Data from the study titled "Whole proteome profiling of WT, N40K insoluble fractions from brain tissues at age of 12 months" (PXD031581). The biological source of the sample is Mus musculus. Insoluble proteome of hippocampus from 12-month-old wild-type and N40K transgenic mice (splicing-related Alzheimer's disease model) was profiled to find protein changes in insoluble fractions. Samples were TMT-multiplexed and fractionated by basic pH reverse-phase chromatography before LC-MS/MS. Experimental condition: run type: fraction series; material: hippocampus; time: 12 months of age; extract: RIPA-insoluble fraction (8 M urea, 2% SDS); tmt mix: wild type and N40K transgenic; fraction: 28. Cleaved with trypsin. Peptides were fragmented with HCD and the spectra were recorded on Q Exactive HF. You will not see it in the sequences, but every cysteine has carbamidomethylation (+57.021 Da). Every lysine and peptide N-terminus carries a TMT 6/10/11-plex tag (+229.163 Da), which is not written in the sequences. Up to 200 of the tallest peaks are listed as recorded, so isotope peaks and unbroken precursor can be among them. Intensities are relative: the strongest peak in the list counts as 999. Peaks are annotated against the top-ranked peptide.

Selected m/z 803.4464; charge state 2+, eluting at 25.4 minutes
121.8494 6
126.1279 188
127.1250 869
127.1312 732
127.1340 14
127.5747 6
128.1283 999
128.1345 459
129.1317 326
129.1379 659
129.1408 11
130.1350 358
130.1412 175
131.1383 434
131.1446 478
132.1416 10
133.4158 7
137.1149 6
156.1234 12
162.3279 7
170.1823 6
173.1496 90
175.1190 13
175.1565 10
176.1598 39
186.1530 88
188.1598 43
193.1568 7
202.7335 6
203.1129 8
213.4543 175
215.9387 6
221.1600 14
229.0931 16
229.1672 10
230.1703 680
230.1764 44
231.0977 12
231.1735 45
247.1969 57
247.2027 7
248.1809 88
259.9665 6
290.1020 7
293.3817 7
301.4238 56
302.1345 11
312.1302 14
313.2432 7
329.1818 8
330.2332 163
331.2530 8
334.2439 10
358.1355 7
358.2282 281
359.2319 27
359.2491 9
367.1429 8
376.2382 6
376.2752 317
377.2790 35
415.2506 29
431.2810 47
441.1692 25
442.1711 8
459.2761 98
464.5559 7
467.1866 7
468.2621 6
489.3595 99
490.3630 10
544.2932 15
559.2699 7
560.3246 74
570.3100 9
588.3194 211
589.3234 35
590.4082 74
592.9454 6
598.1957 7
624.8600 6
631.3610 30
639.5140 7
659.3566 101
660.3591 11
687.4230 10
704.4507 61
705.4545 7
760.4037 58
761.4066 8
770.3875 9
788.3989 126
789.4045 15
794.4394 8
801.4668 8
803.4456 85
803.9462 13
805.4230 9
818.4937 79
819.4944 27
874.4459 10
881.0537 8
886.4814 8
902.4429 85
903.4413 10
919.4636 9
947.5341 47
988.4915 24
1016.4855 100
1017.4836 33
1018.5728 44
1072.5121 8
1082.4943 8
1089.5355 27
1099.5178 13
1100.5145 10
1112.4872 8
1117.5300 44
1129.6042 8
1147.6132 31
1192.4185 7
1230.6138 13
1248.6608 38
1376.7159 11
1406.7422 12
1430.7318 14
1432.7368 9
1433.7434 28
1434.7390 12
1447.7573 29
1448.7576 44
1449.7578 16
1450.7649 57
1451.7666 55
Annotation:
| m/z | ion |
|---|---|
| 376.28 | y1 |
| 489.36 | y2 |
| 590.41 | y3 |
| 704.45 | y4 |
| 818.49 | y5 |
| 947.53 | y6 |
| 1018.57 | y7 |
| 1147.61 | y8 |
| 1248.66 | y9 |
| 358.23 | b1 |
| 459.28 | b2 |
| 588.32 | b3 |
| 659.36 | b4 |
| 788.40 | b5 |
| 902.44 | b6 |
| 1016.49 | b7 |
| 1117.53 | b8 |
| 1230.61 | b9 |
| 359.25 | y1-NH3 |
| 687.42 | y4-NH3 |
| 801.47 | y5-NH3 |
| 1129.60 | y8-H2O |
| 570.31 | b3-H2O |
| 770.39 | b5-H2O |
| 1099.52 | b8-H2O |
| 330.23 | a1 |
| 431.28 | a2 |
| 560.32 | a3 |
| 631.36 | a4 |
| 760.40 | a5 |
| 874.45 | a6 |
| 988.49 | a7 |
| 1089.54 | a8 |
| 794.44 | precursor-H2O(2+) |
| 803.45 | precursor(2+) |
| 229.09 | int(NN) |
| 231.10 | int(TE) |
| 302.13 | int(TEA) |
| 329.18 | int(NTL) |
| 358.14 | int(ENN) |
| 230.17 | cleaved tag |
| 126.13 | tag reporter |
| 127.13 | tag reporter |
| 127.13 | tag reporter |
| 127.13 | tag reporter |
| 128.13 | tag reporter |
| 128.13 | tag reporter |
| 129.13 | tag reporter |
| 129.14 | tag reporter |
| 129.14 | tag reporter |
| 130.14 | tag reporter |
| 130.14 | tag reporter |
| 131.14 | tag reporter |
| 131.14 | tag reporter |
| 132.14 | tag reporter isotope |
| 231.17 | cleaved tag isotope |
| 359.23 | b1 isotope |
| 377.28 | y1 isotope |
| 490.36 | y2 isotope |
| 589.32 | b3 isotope |
| 660.36 | b4 isotope |
| 705.45 | y4 isotope |
| 761.41 | a5 isotope |
| 789.40 | b5 isotope |
| 803.95 | precursor(2+) isotope |
| 819.49 | y5 isotope |
| 903.44 | b6 isotope |
| 1017.48 | b7 isotope |
| 1100.51 | b8-H2O isotope |
Putative peptide: QTEAENNTLK [99%]
Molecular formula: C62[13C]8H118N16[15N]2O24; Error: +0.4 ppm; Share of listed intensity explained: 87%; Bonds covered: 9 of 9; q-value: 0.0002; Source protein: Testis-specific gene 10 protein (Tsga10, Q6NY15); Residues: 433-442; Measured neutral mass: 1604.878 Da; Order not shown by the fragments: none